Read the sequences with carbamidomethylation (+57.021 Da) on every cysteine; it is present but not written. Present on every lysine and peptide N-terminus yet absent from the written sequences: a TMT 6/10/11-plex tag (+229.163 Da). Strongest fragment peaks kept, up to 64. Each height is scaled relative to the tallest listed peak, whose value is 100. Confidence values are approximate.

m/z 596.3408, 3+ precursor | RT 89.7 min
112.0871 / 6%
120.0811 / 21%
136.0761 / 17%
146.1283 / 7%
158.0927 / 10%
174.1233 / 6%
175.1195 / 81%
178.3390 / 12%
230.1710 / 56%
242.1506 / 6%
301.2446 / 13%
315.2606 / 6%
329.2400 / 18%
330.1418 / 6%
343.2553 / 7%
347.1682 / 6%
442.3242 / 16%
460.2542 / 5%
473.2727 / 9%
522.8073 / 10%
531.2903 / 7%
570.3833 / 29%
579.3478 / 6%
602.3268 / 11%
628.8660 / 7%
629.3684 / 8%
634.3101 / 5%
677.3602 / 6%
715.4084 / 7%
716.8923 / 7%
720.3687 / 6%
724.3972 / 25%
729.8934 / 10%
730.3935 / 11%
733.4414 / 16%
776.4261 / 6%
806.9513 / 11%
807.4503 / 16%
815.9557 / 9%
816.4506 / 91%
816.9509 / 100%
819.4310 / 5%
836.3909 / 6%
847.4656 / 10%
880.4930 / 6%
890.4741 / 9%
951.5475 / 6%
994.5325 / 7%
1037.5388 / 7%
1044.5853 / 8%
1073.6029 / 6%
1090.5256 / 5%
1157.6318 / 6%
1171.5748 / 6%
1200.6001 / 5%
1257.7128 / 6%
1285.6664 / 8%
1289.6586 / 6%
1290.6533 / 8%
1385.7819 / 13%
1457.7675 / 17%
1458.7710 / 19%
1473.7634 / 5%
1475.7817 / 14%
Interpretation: unknown
Measured neutral mass: 1786.001 Da

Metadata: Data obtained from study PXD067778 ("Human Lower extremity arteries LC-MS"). The biological material was derived from Homo sapiens. The proteins underwent trypsin digestion. Measured on TripleTOF 5600 (HCD).